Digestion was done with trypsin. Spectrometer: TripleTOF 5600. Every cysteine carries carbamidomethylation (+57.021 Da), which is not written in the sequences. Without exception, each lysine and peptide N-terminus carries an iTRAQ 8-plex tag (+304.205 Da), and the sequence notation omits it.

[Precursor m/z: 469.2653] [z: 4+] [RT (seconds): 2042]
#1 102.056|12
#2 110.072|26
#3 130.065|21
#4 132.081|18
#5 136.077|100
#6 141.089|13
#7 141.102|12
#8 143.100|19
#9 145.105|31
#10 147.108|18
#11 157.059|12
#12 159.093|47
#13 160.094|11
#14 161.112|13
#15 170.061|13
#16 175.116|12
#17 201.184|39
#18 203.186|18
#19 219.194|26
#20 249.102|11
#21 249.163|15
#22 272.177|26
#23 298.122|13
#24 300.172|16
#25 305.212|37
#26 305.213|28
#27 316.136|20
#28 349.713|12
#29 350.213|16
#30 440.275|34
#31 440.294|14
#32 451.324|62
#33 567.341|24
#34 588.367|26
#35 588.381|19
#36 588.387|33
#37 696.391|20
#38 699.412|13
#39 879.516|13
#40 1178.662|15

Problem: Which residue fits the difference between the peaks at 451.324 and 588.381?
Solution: Delta = 137.057; match: histidine (H) (residue mass 137.059).

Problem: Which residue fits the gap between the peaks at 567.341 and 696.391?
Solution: Taking the difference yields 129.050, in agreement with glutamate (E), residue mass 129.043.

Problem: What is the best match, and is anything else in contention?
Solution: YVEWLYQHK, probability 99%

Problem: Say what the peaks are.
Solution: 136.08 (imm(Y)), 451.32 (y1), 159.09 (imm(W)), 440.28 (a1), 305.21 (intact tag), 272.18 (int WL-CO), 110.07 (imm(H)), 567.34 (b2), 696.39 (b3), 588.38 (y2), 300.17 (int WL), 350.21 (y3-NH3 2+), 1178.66 (y6), 879.52 (y4), 699.41 (y3-NH3), 102.06 (imm(E)), 160.09 (imm(W) M+1)